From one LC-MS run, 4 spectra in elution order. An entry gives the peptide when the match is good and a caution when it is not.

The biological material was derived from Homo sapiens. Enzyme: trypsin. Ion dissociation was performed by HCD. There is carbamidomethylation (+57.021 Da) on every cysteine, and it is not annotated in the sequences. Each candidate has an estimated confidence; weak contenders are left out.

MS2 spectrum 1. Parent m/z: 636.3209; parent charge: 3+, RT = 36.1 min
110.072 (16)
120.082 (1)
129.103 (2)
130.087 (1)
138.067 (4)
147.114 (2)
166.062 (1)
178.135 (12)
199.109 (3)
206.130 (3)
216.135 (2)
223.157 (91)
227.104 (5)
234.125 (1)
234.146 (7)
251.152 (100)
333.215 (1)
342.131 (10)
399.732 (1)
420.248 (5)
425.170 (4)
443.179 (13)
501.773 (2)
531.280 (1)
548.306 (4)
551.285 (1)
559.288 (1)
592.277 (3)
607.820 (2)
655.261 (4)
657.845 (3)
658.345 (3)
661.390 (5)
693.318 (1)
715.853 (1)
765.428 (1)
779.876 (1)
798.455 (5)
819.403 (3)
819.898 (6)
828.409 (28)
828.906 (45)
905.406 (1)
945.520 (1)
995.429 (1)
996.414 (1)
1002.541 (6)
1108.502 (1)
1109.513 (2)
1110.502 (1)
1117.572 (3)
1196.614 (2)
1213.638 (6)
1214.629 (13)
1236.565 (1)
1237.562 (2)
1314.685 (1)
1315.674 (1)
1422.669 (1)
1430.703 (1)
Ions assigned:
147.11  y1 +K
234.15  y2 +S
333.22  y3 +V
420.25  y4 +S
548.31  y5 +Q
661.39  y6 +L
798.46  y7 +H
399.73  y7 2+
945.52  y8 +F
1002.54  y9 +G
501.77  y9 2+
1117.57  y10 +N[Deamidated]
559.29  y10 2+
1214.63  y11 +P
607.82  y11 2+
1315.67  y12 +T
658.35  y12 2+
1430.70  y13 +D
715.85  y13 2+
828.91  y15 2+ +PE
251.15  b2 +HI
592.28  b5 +PED
693.32  b6 +T
905.41  b8 +PN[Deamidated]
129.10  y1-H2O
130.09  y1-NH3
216.14  y2-H2O
531.28  y5-NH3
1196.61  y11-H2O
819.90  y15-H2O 2+
828.41  b15-H2O 2+
223.16  a2
199.11  int. TP
227.10  int. PE
342.13  int. PED
443.18  int. PEDT
655.26  int. PEDTPN[Deamidated]
110.07  Imm-H
120.08  Imm-F
Peptide: HIPEDTPN[Deamidated]GFHLQSVSK (prob. 99%)
Modifications: deamidation on N8; Cleavages seen: 14 of 16; Protein: Protein Aster-B (GRAMD1B, Q3KR37); Protein's organism: Homo sapiens; Residues the ladder does not order: H1-I2, P3-E4

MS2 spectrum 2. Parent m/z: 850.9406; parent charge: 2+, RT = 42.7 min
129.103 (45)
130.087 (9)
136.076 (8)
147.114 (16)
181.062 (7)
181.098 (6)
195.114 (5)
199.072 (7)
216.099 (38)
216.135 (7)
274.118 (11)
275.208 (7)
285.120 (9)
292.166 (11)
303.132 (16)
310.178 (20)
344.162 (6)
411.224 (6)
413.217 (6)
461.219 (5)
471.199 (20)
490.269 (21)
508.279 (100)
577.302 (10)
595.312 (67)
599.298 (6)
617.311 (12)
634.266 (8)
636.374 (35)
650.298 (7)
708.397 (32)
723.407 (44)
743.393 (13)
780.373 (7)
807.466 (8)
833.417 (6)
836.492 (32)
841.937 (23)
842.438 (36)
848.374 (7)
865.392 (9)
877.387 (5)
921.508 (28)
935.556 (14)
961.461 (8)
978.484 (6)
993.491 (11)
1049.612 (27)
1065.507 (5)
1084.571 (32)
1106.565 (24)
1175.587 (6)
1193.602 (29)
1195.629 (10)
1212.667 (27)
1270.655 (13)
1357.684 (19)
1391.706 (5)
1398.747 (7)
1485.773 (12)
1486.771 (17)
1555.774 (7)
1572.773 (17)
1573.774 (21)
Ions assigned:
147.11  y1 +K
310.18  y2 +Y
411.22  y3 +T
508.28  y4 +P
595.31  y5 +S
708.40  y6 +L
807.47  y7 +V
921.51  y8 +N
1084.57  y9 +Y
1270.66  y10 +W
1357.68  y11 +S
1572.77  y13 +SQ
216.14  b2 +KS
617.31  b5 +QSW
780.37  b6 +Y
993.49  b8 +NV
1106.57  b9 +L
1193.60  b10 +S
1391.71  b12 +PT
129.10  y1-H2O
130.09  y1-NH3
292.17  y2-H2O
490.27  y4-H2O
577.30  y5-H2O
413.22  b4-H2O
599.30  b5-H2O
877.39  b7-NH3
1175.59  b10-H2O
841.94  prec-H2O 2+
216.10  int. SQ
274.12  int. SW
285.12  int. SQS-H2O
303.13  int. SQS
136.08  Imm-Y
842.44  prec-H2O 2+ 13C
1573.77  y13 13C
Peptide: KSQSWYNVLSPTYK (prob. 99%)
Modifications: none; Cleavages seen: 13 of 13; Protein: Protein Aster-B (GRAMD1B, Q3KR37); Protein's organism: Homo sapiens; Residues the ladder does not order: none

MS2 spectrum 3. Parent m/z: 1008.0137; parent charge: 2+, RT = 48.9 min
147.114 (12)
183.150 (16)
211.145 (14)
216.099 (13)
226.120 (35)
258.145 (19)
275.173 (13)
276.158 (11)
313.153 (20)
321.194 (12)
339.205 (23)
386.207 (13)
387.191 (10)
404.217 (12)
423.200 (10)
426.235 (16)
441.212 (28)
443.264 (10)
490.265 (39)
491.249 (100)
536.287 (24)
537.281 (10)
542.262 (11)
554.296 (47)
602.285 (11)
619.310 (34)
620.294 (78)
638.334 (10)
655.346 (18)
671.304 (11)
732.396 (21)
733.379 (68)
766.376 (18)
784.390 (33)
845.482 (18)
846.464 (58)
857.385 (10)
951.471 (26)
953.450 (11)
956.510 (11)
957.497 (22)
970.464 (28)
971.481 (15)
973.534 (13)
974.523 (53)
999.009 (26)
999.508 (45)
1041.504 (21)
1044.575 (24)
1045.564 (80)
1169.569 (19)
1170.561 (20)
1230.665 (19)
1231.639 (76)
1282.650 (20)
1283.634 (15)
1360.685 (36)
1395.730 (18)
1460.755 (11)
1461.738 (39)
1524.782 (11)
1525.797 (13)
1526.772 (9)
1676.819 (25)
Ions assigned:
147.11  y1 +K
276.16  y2 +Q[Deamidated]
404.22  y3 +Q
491.25  y4 +S
620.29  y5 +E
733.38  y6 +L
846.46  y7 +L
974.52  y8 +Q
1045.56  y9 +A
1231.64  y10 +W
1360.69  y11 +E
1461.74  y12 +T
1676.82  y14 +SQ
951.47  y16 2+ +PQ
211.15  b2 +LP
339.21  b3 +Q
426.24  b4 +S
554.30  b5 +Q
655.35  b6 +T
784.39  b7 +E
970.46  b8 +W
1041.50  b9 +A
1169.57  b10 +Q
1282.65  b11 +L
1395.73  b12 +L
1524.78  b13 +E
258.15  y2-H2O
386.21  y3-H2O
387.19  y3-NH3
602.29  y5-H2O
956.51  y8-H2O
957.50  y8-NH3
321.19  b3-H2O
536.29  b5-H2O
766.38  b7-H2O
953.45  b8-NH3
183.15  a2
999.01  prec-H2O 2+
999.51  prec-NH3 2+
216.10  int. QS
226.12  int. PQ
313.15  int. PQS
441.21  int. PQSQ
542.26  int. PQSQT
671.30  int. PQSQTE
1525.80  b13 13C
Peptide: LPQSQTEWAQLLESQQ[Deamidated]K (prob. 55%); else LPQSQTEWAQLLESQ[Deamidated]QK (prob. 40%)
These differ only in where the modification sits.
Protein: Protein Aster-B (GRAMD1B, Q3KR37); Protein's organism: Homo sapiens

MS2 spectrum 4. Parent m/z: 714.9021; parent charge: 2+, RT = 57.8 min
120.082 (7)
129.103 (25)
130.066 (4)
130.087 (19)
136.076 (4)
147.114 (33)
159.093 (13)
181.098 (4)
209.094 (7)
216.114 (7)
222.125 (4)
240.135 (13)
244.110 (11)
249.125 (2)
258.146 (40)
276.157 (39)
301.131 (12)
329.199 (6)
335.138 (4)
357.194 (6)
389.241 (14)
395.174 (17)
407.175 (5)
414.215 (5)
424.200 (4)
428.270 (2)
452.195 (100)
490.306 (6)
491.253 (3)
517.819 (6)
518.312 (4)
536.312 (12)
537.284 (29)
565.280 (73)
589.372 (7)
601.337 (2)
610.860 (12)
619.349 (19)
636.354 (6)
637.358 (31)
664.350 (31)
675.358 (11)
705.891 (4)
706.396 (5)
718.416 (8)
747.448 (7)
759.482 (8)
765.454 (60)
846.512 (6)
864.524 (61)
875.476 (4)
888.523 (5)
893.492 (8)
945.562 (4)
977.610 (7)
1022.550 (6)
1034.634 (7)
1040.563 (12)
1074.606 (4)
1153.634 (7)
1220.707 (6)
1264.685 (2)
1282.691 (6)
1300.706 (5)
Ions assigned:
147.11  y1 +K
276.16  y2 +E
389.24  y3 +I
536.31  y4 +F
637.36  y5 +T
765.45  y6 +K
864.52  y7 +V
977.61  y8 +L
1034.63  y9 +G
517.82  y9 2+
1220.71  y10 +W
610.86  y10 2+
209.09  b2 +[Gln->pyro-Glu]-QP
395.17  b3 +W
452.20  b4 +G
565.28  b5 +L
664.35  b6 +V
893.49  b8 +KT
1040.56  b9 +F
1282.69  b11 +IE
129.10  y1-H2O
130.09  y1-NH3
258.15  y2-H2O
619.35  y5-H2O
747.45  y6-H2O
846.51  y7-H2O
875.48  b8-H2O
1022.55  b9-H2O
1264.69  b11-H2O
181.10  a2
424.20  a4
537.28  a5
636.35  a6
705.89  prec-H2O 2+
216.11  int. WG-CO
244.11  int. WG
249.13  int. TF
357.19  int. WGL
490.31  int. KTFI
491.25  int. TFIE
120.08  Imm-F
159.09  Imm-W
706.40  prec-H2O 2+ 13C
Peptide: [Gln->pyro-Glu]-QPWGLVKTFIEK (prob. 99%)
Modifications: cyclisation to pyroglutamate on the N-terminus; Cleavages seen: 10 of 11; Protein: Protein Aster-B (GRAMD1B, Q3KR37); Protein's organism: Homo sapiens; Residues the ladder does not order: Q1-P2